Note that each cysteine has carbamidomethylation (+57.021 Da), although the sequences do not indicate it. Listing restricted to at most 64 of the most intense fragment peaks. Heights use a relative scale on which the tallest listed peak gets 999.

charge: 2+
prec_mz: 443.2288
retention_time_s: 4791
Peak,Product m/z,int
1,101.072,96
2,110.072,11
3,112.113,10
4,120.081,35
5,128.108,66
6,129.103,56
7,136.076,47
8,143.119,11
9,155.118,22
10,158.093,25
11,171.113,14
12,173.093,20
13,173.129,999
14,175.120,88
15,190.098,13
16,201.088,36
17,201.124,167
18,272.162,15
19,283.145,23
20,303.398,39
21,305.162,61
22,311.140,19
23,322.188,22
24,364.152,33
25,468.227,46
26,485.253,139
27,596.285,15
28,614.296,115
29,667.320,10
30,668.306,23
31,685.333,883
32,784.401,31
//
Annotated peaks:
- 175.120: y(1)
- 322.188: y(2)
- 485.253: y(3)
- 614.296: y(4)
- 685.333: y(5)
- 784.401: y(6)
- 201.124: b(2)
- 272.162: b(3)
- 158.093: y(1)-NH3
- 305.162: y(2)-NH3
- 468.227: y(3)-NH3
- 596.285: y(4)-H2O
- 667.320: y(5)-H2O
- 668.306: y(5)-NH3
- 173.129: a(2)
- 143.119: internal-VA-CO
- 171.113: internal-VA
- 173.093: internal-AE-CO
- 201.088: internal-AE
- 283.145: internal-YF-CO
- 311.140: internal-YF
- 364.152: internal-AEY
- 120.081: imm. F
- 136.076: imm. Y
Peptide: TVAEYFR - almost certain, 99%
Modified residues: none | Calculated monoisotopic mass: 884.4392 Da | Intensity explained: 90% | Bonds covered: 6 of 6 | Neutral mass: 884.443 Da | Specificity: one end was not made by the enzyme | Order taken from the database: none

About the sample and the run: The biological source of the sample is Drosophila melanogaster. The protease here was trypsin. Fragmentation | HCD.